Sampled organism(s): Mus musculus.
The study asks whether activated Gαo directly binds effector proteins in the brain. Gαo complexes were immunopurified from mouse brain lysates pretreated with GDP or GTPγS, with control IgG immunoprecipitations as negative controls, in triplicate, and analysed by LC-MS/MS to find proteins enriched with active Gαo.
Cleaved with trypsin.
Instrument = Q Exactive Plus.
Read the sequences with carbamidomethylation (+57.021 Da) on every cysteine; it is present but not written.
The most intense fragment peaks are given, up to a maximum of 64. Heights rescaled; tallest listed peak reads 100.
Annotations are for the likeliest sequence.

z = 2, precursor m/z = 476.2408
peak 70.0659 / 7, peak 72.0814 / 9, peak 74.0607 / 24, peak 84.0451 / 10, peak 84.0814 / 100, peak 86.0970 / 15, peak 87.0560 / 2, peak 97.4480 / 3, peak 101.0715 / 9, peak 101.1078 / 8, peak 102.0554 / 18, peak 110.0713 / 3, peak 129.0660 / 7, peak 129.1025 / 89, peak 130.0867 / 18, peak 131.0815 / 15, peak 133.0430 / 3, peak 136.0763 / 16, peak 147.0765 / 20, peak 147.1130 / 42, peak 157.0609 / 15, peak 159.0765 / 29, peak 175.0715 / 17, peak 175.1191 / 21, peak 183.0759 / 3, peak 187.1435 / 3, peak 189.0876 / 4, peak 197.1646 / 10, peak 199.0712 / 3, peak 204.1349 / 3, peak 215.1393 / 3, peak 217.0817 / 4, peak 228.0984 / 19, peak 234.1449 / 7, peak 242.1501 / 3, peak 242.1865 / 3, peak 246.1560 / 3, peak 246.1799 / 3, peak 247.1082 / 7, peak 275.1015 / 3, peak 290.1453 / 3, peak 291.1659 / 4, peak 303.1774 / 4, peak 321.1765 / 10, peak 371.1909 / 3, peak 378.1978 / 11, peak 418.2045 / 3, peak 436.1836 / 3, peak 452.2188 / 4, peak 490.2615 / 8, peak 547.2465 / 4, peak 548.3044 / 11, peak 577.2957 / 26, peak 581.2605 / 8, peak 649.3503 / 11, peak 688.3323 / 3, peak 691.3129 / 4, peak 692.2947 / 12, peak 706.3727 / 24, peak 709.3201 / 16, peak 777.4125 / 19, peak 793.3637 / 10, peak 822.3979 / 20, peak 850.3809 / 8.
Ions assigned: {"147.1130": "y1 +K", "204.1349": "y2 +G", "291.1659": "y3 +S", "378.1978": "y4 +S", "548.3044": "y6 +GL", "649.3503": "y7 +T", "706.3727": "y8 +G", "777.4125": "y9 +A", "175.0715": "b2 +SS", "129.1025": "y1-H2O", "130.0867": "y1-NH3", "157.0609": "b2-H2O", "228.0984": "b3-H2O", "147.0765": "a2", "74.0607": "immonium T", "84.0814": "immonium K-NH3", "86.0970": "immonium L/I", "101.1078": "immonium K"}
ID: SSAGTGLSSGK
Confidence: almost certain, 99%
Alternative assignments: none in contention
Molecular formula: C37H66N12O17 | Mass error: +0.2 ppm | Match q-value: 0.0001 | From protein: Cryptochrome-1 (Cry1, P97784) | Location: 575-585 | Organism: Mus musculus | Precursor neutral mass: 950.467 Da